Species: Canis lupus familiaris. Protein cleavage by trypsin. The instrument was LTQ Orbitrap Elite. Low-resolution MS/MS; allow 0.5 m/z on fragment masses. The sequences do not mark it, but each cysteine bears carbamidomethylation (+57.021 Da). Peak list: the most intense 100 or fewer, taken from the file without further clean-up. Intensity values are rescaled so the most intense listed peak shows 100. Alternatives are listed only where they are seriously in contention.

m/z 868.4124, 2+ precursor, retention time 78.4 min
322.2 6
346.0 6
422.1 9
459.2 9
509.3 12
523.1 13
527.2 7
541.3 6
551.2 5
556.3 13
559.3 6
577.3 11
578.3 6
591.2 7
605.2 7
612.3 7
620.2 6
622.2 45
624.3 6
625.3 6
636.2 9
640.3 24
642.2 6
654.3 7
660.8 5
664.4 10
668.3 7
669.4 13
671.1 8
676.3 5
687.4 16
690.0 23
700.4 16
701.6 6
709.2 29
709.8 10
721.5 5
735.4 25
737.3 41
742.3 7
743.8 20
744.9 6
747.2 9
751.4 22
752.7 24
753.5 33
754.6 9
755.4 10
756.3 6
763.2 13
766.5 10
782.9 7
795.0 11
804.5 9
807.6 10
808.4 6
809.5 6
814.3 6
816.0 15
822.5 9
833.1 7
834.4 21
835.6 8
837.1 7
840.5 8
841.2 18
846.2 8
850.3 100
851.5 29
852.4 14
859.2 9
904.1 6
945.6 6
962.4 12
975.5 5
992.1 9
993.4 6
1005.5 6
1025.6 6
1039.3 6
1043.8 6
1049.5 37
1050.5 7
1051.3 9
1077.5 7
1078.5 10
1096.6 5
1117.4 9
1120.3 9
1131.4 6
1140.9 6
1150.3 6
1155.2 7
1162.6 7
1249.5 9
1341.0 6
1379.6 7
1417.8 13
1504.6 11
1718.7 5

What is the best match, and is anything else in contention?
ACSPASLSQASADLETK
How sure: 0.99

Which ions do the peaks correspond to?
605.2 is y5; 676.3 is y6 +A; 763.2 is y7 +S; 834.4 is y8 +A; 962.4 is y9 +Q; 1049.5 is y10 +S; 1162.6 is y11 +L; 1249.5 is y12 +S; 1417.8 is y14 +PA; 1504.6 is y15 +S; 833.1 is y16++ +C; 687.4 is b7; 1131.4 is b12; 556.3 is b6-H2O; 669.4 is b7-H2O; 459.2 is a5; 835.6 is y8 isotope; 1050.5 is y10 isotope